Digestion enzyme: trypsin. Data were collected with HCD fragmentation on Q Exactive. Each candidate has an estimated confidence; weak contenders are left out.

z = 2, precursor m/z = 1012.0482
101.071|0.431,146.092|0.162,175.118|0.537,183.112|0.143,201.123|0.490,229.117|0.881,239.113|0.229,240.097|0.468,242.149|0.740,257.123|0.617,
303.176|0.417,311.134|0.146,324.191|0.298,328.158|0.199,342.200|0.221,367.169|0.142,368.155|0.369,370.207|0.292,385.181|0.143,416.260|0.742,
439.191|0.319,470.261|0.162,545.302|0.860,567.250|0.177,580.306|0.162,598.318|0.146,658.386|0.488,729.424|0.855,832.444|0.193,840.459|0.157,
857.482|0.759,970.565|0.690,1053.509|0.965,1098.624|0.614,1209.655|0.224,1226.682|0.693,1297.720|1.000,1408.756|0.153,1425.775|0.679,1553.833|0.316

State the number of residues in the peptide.
Length: 17 residues.

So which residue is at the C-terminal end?
Arginine, written R.

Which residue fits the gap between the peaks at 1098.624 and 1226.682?
Here the gap is 128.058, a match for glutamine (Q) with its residue mass of 128.059.

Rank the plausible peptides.
EVIQQQAQQLQALELQR, probability 99%

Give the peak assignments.
175.118,y1
303.176,y2
416.260,y3
545.302,y4
658.386,y5
729.424,y6
857.482,y7
970.565,y8
1098.624,y9
1226.682,y10
1297.720,y11
1425.775,y12
1553.833,y13
229.117,b2
342.200,b3
470.261,b4
598.318,b5
840.459,y7-17
1209.655,y10-17
1408.756,y12-17
832.444,y14-18^2
324.191,b3-18
580.306,b5-18
201.123,a2
242.149,IQ internal
257.123,QQ internal
328.158,QQA internal
370.207,IQQ internal
385.181,QQQ internal
101.071,Q immonium

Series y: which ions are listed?
y1, y2, y3, y4, y5, y6, y7, y8, y9, y10, y11, y12 and y13.